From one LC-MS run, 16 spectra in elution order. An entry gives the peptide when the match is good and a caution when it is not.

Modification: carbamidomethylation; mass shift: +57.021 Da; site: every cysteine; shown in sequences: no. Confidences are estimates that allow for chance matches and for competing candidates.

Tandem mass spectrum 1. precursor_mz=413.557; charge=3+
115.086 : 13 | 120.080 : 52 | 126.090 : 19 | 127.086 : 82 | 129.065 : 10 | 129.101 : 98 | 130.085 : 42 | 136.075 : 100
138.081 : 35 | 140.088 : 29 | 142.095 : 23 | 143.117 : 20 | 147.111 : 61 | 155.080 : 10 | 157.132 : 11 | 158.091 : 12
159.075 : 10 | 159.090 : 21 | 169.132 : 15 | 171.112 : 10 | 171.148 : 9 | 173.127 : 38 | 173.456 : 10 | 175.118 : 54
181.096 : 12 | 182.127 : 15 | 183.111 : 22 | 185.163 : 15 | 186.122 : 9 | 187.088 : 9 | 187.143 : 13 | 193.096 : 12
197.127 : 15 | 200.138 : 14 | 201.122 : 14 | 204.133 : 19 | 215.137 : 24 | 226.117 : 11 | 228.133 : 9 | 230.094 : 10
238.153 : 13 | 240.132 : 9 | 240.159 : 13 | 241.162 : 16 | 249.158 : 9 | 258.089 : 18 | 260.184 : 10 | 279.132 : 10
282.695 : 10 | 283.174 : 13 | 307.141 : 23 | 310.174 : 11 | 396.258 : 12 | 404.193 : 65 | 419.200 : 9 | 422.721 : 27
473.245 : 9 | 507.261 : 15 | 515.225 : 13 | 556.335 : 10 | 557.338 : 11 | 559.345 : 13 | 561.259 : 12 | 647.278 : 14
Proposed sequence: unidentified

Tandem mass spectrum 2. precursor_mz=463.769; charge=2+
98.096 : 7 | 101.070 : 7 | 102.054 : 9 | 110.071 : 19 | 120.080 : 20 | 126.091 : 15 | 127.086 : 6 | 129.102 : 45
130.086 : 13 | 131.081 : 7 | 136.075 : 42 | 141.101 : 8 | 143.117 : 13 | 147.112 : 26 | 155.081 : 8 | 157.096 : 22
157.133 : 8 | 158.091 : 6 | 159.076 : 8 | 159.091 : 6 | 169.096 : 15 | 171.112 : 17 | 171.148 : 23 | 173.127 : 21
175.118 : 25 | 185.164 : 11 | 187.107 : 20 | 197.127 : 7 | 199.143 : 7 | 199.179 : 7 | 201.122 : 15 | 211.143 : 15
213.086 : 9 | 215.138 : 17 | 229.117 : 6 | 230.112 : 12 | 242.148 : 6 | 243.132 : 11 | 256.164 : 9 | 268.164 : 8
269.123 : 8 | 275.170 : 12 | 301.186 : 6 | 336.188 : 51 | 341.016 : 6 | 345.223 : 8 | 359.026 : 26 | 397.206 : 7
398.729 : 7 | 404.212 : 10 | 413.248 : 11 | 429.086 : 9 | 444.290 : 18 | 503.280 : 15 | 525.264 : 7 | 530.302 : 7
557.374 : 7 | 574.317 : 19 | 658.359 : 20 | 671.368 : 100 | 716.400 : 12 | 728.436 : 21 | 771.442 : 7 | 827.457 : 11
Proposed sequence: VGAPIVDGAK
Confidence: possible, 50%
Alternative assignments: none found
Fragment annotation:
129.102 → a2
147.112 → y1
157.096 → b2
201.122 → y2-17
130.086 → y1-17
275.170 → y3
827.457 → y9

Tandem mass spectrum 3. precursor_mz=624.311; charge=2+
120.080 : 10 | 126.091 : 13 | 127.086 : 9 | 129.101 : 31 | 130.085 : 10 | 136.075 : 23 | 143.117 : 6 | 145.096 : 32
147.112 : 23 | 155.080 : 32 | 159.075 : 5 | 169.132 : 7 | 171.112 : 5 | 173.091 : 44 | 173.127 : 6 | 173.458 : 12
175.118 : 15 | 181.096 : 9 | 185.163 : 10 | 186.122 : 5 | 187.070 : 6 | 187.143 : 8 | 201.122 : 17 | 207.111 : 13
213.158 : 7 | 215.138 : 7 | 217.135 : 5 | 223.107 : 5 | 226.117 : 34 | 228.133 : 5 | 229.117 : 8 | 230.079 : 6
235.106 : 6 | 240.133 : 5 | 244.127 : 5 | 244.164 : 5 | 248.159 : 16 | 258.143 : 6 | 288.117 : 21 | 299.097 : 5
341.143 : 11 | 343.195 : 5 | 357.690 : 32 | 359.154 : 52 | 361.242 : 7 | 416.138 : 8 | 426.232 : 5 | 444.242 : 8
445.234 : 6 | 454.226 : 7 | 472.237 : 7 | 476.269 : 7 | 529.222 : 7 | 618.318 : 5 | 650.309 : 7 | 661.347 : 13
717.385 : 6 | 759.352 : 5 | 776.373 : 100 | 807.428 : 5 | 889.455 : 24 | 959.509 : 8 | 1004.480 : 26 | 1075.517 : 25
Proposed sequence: no reliable match

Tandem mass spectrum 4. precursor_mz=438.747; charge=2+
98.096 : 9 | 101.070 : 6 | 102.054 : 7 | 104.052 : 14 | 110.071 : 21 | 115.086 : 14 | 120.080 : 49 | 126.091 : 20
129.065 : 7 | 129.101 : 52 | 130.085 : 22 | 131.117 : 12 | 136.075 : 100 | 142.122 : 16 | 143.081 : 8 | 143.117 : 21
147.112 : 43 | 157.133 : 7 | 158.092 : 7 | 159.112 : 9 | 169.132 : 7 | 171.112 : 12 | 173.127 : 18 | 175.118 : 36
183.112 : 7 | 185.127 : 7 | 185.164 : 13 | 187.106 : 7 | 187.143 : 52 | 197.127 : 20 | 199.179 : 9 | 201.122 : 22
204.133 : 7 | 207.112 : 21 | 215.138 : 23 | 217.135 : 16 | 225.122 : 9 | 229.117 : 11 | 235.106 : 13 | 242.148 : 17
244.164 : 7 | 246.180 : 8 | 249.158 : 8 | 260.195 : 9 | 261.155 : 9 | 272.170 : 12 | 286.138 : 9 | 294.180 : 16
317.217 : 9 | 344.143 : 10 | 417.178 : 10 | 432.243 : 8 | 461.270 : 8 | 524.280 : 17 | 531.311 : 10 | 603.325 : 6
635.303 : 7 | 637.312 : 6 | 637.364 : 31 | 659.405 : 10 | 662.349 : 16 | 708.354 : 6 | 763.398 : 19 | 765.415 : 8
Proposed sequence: ITMVDAVK
Confidence: confident, 99%
Alternative assignments: none found
Fragment annotation:
129.101 → y1-18
187.143 → a2
147.112 → y1
215.138 → b2
130.085 → y1-17
197.127 → b2-18
763.398 → y7
662.349 → y6
104.052 → imm(M)
417.178 → internal-MVDA
531.311 → y5
286.138 → internal-VDA
317.217 → y3
246.180 → y2
432.243 → y4

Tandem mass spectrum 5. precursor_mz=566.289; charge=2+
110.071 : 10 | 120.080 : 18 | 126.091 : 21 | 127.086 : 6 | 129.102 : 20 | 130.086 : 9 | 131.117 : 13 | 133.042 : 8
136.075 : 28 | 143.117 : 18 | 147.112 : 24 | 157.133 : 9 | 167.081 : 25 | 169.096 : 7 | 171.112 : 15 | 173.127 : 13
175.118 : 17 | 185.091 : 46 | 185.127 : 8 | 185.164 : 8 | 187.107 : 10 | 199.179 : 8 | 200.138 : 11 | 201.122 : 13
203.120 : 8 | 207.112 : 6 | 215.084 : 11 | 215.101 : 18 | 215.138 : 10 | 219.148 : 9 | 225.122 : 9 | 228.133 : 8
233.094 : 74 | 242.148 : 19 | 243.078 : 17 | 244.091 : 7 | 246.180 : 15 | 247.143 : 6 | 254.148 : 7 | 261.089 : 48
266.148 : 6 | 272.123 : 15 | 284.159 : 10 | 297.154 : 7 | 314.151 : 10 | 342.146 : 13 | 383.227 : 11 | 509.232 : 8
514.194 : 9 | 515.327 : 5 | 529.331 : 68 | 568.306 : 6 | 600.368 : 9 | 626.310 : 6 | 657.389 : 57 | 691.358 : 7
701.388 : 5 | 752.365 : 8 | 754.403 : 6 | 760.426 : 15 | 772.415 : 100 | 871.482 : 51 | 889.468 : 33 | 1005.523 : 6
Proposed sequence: EMVDGAPSVVK
Confidence: confident, 99%
Alternative assignments: none found
Fragment annotation:
772.415 → y8
233.094 → a2
529.331 → y5
657.389 → y7
871.482 → y9
261.089 → b2
185.091 → internal-PS
167.081 → internal-PS-18
147.112 → y1
129.102 → y1-18
215.101 → internal-VD
243.078 → b2-18
246.180 → y2
272.123 → internal-VDG
342.146 → b3-18
383.227 → internal-PSVV
187.107 → internal-SV
284.159 → internal-PSV
130.086 → y1-17
514.194 → b5-18
600.368 → y6
244.091 → internal-DGA
169.096 → internal-AP
266.148 → internal-PSV-18
754.403 → y8-18

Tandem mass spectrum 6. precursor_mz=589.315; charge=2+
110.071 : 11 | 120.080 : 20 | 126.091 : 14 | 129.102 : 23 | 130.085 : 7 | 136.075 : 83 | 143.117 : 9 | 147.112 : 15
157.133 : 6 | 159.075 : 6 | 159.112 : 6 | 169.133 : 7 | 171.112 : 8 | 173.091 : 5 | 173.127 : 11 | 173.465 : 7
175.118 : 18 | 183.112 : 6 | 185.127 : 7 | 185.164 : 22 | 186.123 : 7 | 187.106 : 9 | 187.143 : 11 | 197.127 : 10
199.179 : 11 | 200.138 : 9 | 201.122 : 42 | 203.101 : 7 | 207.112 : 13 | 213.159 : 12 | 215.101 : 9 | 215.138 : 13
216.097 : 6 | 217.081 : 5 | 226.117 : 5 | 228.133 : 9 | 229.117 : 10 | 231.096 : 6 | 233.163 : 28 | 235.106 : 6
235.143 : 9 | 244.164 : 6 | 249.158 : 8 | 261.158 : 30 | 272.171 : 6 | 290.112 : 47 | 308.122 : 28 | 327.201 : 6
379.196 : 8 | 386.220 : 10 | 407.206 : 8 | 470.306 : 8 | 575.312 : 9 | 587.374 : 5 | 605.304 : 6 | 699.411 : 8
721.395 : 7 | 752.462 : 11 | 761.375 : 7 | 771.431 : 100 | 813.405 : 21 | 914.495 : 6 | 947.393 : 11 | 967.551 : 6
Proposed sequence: GSYVPVAETVR
Confidence: possible, 60%
Alternative assignments: none found
Fragment annotation:
771.431 → y7
136.075 → imm(Y)
290.112 → b3-18
308.122 → b3
175.118 → y1
386.220 → y7^2+
575.312 → y5

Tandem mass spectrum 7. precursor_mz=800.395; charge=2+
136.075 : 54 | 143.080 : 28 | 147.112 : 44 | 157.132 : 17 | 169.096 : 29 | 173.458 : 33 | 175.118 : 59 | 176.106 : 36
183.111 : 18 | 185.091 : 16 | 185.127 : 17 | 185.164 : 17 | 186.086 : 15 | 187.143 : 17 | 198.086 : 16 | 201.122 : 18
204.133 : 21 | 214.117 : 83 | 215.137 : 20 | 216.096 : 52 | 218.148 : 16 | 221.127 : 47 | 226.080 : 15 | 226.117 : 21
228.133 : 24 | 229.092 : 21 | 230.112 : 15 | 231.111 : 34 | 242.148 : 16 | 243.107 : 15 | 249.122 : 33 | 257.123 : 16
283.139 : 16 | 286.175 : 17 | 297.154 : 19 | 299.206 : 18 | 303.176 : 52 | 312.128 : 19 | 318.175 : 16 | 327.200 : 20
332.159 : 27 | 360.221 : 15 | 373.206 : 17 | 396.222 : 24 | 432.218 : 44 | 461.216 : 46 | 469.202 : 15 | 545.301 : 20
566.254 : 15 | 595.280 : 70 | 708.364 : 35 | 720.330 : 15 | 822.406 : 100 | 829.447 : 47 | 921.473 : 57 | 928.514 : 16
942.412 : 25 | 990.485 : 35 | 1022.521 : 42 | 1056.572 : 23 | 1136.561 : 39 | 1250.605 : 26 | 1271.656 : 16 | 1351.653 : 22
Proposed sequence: unidentified

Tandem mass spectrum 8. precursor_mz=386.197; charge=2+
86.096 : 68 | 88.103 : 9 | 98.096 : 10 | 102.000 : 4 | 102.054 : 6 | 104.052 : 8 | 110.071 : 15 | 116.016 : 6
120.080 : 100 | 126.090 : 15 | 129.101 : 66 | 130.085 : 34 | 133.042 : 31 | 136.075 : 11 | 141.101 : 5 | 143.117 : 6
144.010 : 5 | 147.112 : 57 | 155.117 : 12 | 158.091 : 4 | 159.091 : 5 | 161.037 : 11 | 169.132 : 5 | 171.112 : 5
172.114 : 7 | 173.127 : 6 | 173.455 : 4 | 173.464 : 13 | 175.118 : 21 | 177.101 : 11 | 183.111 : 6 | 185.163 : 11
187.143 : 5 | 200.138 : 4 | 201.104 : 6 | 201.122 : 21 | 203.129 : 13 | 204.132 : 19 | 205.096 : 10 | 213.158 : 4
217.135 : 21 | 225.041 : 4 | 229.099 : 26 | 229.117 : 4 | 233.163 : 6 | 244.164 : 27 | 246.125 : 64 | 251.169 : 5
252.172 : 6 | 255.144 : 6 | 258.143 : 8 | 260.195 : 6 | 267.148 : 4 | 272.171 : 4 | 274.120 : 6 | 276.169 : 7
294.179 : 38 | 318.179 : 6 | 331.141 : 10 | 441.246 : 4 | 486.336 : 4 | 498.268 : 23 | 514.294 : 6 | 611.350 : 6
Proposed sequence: SNAGFFK at M+1
Confidence: possible, 50%
Alternative assignments: none found
Fragment annotation:
120.080 → imm(F)
129.101 → y1-18
147.112 → y1
294.179 → y2
130.085 → y1-17
498.268 → y4
276.169 → y2-18
441.246 → y3

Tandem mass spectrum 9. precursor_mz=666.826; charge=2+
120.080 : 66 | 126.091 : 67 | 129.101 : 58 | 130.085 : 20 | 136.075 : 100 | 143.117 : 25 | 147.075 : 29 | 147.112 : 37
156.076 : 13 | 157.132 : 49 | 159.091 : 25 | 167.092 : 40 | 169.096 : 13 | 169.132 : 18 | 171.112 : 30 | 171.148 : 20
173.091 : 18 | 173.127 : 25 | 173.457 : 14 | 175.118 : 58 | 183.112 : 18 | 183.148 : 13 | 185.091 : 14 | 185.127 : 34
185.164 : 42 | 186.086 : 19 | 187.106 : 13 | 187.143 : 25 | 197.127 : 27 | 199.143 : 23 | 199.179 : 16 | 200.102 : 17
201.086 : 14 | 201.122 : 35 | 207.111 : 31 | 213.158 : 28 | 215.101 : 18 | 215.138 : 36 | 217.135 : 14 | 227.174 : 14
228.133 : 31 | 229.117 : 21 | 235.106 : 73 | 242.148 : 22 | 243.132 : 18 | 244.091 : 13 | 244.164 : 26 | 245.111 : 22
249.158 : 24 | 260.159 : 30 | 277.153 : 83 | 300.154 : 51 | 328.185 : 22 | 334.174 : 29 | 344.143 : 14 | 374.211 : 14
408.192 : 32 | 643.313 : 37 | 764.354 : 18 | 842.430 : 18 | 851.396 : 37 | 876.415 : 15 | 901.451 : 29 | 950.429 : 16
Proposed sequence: not identified

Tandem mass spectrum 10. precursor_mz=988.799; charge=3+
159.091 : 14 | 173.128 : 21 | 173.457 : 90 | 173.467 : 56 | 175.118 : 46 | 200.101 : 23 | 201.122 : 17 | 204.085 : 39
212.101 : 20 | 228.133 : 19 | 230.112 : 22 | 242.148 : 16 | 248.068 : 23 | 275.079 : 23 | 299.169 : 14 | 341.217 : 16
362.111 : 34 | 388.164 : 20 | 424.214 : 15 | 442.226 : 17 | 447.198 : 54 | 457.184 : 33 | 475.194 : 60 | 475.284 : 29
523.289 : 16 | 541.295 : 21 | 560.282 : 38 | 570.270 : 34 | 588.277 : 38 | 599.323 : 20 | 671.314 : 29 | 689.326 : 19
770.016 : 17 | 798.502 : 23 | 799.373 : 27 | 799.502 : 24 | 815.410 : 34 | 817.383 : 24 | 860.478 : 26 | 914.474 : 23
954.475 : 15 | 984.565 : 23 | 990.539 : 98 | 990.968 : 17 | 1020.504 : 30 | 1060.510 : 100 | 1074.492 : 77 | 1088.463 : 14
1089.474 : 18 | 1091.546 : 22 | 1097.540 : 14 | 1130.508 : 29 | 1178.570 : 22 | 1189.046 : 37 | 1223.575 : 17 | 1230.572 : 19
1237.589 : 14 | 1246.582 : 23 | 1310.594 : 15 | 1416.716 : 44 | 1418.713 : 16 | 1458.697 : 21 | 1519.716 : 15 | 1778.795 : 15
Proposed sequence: not identified

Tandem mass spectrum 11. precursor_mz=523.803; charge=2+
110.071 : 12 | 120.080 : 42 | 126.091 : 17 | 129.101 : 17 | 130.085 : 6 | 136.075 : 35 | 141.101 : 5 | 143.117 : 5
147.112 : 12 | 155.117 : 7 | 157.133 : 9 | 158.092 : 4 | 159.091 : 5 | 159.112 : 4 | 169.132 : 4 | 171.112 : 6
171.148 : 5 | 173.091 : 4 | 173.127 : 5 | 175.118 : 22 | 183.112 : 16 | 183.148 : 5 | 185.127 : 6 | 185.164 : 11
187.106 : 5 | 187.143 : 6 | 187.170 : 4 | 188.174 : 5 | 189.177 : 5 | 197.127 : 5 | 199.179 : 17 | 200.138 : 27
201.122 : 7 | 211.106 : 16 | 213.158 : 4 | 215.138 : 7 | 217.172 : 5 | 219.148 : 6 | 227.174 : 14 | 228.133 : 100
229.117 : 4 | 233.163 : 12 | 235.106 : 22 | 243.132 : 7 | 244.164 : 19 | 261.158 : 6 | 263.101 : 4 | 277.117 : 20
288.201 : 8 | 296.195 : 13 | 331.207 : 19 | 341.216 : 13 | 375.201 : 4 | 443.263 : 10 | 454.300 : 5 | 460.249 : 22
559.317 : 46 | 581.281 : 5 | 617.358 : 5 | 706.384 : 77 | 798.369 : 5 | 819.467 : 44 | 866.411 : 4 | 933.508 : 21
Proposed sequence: INIFVEGVR
Confidence: confident, 98%
Alternative assignments: none found
Fragment annotation:
228.133 → b2
706.384 → y6
559.317 → y5
819.467 → y7
120.080 → imm(F)
200.138 → a2
460.249 → y4
175.118 → y1
933.508 → y8
331.207 → y3
211.106 → b2-17
341.216 → b3
233.163 → internal-IF-28
201.122 → internal-VE-28
261.158 → internal-IF
229.117 → internal-VE
375.201 → internal-NIF
158.092 → y1-17

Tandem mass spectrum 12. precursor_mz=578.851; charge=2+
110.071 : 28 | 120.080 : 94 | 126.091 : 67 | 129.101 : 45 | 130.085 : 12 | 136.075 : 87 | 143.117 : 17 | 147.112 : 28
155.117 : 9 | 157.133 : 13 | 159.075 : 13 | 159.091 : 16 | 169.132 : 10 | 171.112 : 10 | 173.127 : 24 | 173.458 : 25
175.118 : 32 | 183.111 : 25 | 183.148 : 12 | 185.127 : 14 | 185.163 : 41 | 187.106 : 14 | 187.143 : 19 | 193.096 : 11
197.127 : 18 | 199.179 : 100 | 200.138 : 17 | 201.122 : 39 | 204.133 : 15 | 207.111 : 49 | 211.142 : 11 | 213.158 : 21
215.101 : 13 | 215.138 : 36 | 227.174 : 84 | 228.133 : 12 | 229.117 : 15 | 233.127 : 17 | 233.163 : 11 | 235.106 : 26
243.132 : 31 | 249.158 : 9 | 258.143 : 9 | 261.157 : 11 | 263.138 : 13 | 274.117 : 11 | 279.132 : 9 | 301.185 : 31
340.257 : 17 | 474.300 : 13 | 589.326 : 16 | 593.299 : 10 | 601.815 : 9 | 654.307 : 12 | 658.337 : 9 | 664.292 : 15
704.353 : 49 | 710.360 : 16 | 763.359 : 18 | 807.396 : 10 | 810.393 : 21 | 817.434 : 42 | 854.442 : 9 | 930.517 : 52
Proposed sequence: LLLIDDSIVR
Confidence: probable, 85%
Alternative assignments: IIIISAPSGTGK, unlikely, 10%
More than one sequence is compatible with the scan.
Fragment annotation, assuming the first:
199.179 → a2
227.174 → b2
930.517 → y8
704.353 → y6
817.434 → y7
175.118 → y1
340.257 → b3
589.326 → y5
474.300 → y4

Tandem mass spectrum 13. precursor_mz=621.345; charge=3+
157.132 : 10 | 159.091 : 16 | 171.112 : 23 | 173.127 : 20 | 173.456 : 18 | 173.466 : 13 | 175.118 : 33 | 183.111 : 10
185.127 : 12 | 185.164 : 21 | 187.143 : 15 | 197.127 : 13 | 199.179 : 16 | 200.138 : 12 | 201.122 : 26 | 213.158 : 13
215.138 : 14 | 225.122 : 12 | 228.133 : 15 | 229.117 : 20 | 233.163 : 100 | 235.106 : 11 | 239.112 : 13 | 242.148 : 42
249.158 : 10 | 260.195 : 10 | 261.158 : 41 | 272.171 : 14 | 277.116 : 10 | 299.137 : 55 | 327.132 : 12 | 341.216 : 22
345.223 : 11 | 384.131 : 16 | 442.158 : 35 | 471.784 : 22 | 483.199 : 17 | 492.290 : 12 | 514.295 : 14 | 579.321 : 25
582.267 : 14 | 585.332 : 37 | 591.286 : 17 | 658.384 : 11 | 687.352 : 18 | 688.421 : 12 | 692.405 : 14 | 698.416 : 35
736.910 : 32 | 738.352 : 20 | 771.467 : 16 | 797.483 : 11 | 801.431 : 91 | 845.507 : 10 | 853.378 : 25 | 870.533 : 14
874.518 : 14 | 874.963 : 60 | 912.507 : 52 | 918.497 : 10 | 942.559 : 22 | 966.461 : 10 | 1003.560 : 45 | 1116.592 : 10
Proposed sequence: no reliable match
A peptide near this m/z would explain some peaks: DHMVVTSELDFGNSWK, charge 3, m/z 622.29; its peaks: b3 384.131, b4 483.199, b5 582.267, y5 591.286, y6 738.352, y7 853.378

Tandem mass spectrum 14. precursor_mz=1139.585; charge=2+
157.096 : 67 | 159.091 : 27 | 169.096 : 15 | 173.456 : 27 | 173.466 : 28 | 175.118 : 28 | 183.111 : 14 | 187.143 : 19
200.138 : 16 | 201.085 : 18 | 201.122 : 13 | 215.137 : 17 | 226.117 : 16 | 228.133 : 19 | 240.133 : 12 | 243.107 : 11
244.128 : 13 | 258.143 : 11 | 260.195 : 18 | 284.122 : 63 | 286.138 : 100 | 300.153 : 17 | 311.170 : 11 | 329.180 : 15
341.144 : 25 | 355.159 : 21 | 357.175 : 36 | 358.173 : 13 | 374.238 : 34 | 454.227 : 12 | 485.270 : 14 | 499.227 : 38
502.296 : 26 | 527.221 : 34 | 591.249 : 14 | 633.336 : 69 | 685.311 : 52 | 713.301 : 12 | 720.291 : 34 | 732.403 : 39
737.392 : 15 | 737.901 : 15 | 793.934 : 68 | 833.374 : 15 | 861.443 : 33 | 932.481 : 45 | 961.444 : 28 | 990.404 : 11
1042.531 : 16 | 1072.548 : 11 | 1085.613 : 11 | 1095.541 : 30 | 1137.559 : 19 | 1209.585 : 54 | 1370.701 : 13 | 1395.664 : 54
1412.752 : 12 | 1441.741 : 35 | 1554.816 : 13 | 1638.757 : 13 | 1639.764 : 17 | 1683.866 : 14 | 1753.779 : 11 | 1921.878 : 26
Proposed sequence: not identified

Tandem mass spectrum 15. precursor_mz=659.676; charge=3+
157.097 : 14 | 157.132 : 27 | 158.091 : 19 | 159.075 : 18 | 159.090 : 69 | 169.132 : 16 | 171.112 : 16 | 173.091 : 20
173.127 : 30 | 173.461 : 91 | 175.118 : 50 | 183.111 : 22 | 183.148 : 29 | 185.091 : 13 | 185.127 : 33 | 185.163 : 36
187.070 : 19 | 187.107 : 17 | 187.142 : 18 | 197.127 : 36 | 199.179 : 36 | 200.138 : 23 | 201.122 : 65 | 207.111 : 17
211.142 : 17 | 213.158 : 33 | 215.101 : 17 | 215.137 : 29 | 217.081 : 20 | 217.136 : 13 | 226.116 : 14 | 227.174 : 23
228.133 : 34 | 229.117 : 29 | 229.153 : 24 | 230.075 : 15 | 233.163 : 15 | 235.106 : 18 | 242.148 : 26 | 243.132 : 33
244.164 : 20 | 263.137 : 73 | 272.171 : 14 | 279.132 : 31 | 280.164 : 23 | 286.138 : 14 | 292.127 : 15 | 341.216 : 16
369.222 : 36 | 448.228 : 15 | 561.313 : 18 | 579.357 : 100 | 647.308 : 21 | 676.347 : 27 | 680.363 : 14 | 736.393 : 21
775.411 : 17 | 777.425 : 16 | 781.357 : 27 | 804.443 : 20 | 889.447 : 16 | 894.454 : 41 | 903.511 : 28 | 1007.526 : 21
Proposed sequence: unidentified

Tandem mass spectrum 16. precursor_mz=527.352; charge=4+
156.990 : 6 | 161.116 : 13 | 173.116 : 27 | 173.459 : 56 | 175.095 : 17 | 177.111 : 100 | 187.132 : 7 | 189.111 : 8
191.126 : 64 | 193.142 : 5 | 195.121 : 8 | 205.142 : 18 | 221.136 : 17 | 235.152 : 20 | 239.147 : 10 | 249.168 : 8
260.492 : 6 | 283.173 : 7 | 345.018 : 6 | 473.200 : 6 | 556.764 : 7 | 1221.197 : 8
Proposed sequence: no peptide assigned

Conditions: Conditions of this sample: organism: mouse gut microbiome with Escherichia coli spike-in; material: feces peptides spiked with E. coli peptides; treatment: 13C-labeled E. coli peptide spike-in; dose: 50 atom% 13C. The enzyme used for digestion was trypsin. The fragmentation method was HCD, and the measurements were made on Orbitrap Fusion.